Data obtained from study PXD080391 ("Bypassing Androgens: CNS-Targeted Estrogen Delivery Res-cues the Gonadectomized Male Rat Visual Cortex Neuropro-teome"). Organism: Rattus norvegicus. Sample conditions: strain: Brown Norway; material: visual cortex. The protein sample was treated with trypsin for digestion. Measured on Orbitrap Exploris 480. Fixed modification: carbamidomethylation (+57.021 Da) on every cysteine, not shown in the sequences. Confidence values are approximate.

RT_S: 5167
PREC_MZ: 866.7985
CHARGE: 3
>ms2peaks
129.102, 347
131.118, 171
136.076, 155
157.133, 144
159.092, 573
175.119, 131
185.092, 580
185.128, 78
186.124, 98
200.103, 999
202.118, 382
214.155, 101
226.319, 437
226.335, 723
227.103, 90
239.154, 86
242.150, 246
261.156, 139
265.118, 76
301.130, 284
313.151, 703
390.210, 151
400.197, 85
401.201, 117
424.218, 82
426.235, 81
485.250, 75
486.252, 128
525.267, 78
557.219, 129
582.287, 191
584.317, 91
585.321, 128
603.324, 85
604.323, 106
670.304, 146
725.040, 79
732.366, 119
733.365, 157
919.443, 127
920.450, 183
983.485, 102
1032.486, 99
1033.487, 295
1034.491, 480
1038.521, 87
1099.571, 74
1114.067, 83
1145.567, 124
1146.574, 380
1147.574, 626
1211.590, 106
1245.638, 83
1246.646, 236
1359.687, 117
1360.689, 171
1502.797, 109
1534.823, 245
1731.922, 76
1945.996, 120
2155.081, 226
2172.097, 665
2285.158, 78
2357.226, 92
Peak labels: 983.485 is y8, 1211.590 is y10 +DL, 1534.823 is y13 +PII, 2357.226 is y20, 242.150 is b2 +IQ, 1502.797 is b13, 129.102 is y1-H2O, 919.443 is b8-NH3, 214.155 is a2, 136.076 is Imm-Y
Leading candidate: IQTYLESTKPIIDLYEEMGKVK (prob. 60%)
Precursor neutral mass: 2597.374 Da